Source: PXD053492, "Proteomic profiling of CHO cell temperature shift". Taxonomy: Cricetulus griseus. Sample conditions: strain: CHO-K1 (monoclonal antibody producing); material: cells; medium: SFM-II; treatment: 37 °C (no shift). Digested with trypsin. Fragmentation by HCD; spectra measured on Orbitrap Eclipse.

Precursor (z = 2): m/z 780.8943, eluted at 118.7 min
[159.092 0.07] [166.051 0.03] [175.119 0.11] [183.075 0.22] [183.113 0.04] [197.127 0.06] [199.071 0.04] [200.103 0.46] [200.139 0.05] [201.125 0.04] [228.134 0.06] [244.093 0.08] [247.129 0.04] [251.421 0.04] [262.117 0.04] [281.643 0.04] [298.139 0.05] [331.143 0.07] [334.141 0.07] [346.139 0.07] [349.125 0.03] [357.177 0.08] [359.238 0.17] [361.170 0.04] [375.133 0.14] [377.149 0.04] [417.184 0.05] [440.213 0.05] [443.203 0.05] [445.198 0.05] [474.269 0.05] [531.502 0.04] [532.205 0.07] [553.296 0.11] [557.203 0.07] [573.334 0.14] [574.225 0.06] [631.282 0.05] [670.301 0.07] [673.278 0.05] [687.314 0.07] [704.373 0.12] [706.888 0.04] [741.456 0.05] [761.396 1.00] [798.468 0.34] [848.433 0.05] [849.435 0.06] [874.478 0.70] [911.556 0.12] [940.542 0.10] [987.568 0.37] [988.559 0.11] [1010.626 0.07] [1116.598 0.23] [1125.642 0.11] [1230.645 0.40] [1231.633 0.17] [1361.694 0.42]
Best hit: AQMNELLGMVDALR [almost certain]
Precursor error: -3.8 ppm
Intensity explained: 65%
Bond coverage: 11 of 13
Precursor neutral mass: 1559.774 Da
Order taken from the database: A1-Q2, A12-L13
Peak labels: 175.12 -> y1; 183.08 -> b2-NH3; 200.10 -> b2; 244.09 -> internal-NE; 331.14 -> b3; 357.18 -> internal-NEL; 359.24 -> y3; 375.13 -> internal-MNE; 474.27 -> y4; 557.20 -> b5-NH3; 573.33 -> y5; 574.23 -> b5; 687.31 -> b6; 704.37 -> y6; 761.40 -> y7; 874.48 -> y8; 987.57 -> y9; 1116.60 -> y10; 1230.65 -> y11; 1361.69 -> y12